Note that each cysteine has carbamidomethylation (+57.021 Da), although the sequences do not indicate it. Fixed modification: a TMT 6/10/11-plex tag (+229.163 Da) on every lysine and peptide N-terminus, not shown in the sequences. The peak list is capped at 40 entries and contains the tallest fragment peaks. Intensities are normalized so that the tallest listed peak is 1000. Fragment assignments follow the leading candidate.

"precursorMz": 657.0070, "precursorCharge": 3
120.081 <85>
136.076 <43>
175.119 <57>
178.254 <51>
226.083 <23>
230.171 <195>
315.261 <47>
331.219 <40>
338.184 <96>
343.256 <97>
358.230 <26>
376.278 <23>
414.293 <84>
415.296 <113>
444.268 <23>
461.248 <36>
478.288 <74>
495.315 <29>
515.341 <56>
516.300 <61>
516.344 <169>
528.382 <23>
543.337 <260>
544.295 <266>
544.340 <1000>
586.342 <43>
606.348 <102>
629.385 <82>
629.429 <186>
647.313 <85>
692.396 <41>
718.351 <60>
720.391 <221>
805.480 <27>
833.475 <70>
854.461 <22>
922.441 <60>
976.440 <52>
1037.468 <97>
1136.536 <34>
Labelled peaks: 175.12 is y(1) | 461.25 is y(4) | 647.31 is y(6) | 718.35 is y(7) | 922.44 is y(9) | 1037.47 is y(10) | 1136.54 is y(11) | 331.22 is b(1) | 478.29 is b(2) | 606.35 is b(3) | 720.39 is b(4) | 833.48 is b(5) | 692.40 is a(4) | 805.48 is a(5) | 120.08 is Imm-F | 230.17 is whole tag
First choice: TFQNLVN[Deamidated]GFAGESQAR
Certainty: secure, 99%
Mods: deamidation on N7
Elemental formula: C83[13C]4H134N23[15N]O28
Theoretical neutral mass: 1967.9904 Da
Precursor mass error: +4.5 ppm
From protein: Rubrerythrin (Dhaf_0382, B8G1S6)
Position in protein: 8-23
Neutral mass: 1967.999 Da

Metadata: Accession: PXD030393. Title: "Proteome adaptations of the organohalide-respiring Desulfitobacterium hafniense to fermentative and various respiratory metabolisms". Origin (species): Desulfitobacterium hafniense DCB-2. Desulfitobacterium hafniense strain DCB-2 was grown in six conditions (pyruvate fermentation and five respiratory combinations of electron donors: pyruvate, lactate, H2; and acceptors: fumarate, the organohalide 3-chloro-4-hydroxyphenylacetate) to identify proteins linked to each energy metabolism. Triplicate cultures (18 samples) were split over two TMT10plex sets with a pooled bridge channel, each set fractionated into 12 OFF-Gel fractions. Conditions of this sample: strain: DCB-2; material: cells; extract: OFF-Gel peptide fraction; fraction: 01. enzyme=trypsin. Acquisition: HCD on Orbitrap Fusion Lumos.